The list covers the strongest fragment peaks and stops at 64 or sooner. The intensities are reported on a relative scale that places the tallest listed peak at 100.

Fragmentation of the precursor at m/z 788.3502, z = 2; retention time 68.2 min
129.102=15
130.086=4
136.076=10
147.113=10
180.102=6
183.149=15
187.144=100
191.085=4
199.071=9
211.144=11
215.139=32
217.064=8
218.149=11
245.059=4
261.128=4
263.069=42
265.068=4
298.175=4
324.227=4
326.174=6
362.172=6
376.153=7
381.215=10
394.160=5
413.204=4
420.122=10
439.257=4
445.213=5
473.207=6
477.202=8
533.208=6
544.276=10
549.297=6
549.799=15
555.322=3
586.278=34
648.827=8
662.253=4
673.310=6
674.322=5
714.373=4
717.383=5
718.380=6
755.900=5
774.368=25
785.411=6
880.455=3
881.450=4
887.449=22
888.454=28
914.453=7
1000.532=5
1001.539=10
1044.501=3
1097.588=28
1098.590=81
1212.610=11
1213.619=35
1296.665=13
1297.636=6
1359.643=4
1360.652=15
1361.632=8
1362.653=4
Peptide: C[Pyro-carbamidomethyl]FELEEAKPPGC[Carbamidomethyl]R
Reliability: possible, 40%
Runners-up: another sequence or form (possible, 60%)
Observed mass: 1574.686 Da
What each peak is:
586.278  y5
420.122  b3
914.453  y8
533.208  b4
785.411  y7
714.373  y6
662.253  b5

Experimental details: The sample was prepared from Dicentrarchus labrax. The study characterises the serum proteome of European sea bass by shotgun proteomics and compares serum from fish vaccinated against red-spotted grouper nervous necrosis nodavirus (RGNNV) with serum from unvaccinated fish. Sample conditions: material: blood serum. Cleavage enzyme: trypsin. Acquisition instrument: Orbitrap Exploris 480.